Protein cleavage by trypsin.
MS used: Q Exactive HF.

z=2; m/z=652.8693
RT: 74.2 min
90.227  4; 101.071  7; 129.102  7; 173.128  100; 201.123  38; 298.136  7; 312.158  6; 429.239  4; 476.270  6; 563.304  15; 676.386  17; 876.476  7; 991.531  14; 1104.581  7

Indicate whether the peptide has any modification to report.
No modification to report.

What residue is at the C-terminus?
K, lysine.

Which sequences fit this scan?
TVLDTVLSSELK (0.99)

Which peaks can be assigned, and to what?
ion	m/z
y4	476.270
y5 +S	563.304
y6 +L	676.386
y9 +DTV	991.531
b2 +TV	201.123
b4 +LD	429.239
y1-H2O	129.102
a2	173.128